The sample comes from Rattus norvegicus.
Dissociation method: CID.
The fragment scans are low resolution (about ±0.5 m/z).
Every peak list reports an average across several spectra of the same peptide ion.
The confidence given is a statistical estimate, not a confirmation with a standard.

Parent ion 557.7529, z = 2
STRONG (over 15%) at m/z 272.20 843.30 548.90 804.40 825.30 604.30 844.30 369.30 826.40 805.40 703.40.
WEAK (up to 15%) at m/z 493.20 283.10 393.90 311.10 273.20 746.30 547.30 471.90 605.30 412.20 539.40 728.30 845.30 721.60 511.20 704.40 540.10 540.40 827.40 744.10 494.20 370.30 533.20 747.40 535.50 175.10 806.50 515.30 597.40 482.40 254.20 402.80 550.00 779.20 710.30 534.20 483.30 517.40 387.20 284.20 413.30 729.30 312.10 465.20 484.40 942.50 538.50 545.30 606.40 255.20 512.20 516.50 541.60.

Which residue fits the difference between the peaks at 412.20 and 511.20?
A difference of 99.00 is observed; it matches valine (V), residue mass 99.07.

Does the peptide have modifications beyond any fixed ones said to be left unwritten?
Yep: carbamidomethylation on C6.

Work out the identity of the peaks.
175.10 (y1) | 254.20 (y2-H2O) | 272.20 (y2) | 283.10 (a2) | 311.10 (b2) | 369.30 (y3-H2O) | 370.30 (y3-H2O M+1) | 387.20 (y3) | 393.90 (y7-H2O++) | 402.80 (y7++) | 412.20 (b3) | 413.30 (b3 M+1) | 493.20 (b4-H2O) | 494.20 (b4-H2O M+1) | 511.20 (b4) | 512.20 (b4 M+1) | 547.30 (y4) | 548.90 (prec-H2O++) | 604.30 (y5) | 605.30 (y5 M+1) | 703.40 (y6) | 704.40 (y6 M+1) | 710.30 (b6-H2O) | 728.30 (b6) | 729.30 (b6 M+1) | 804.40 (y7) | 805.40 (y7 M+1) | 825.30 (b7-H2O) | 826.40 (b7-H2O M+1) | 843.30 (b7) | 844.30 (b7 M+1)

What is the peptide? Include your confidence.
FYTVGC(cam)DPR (0.99)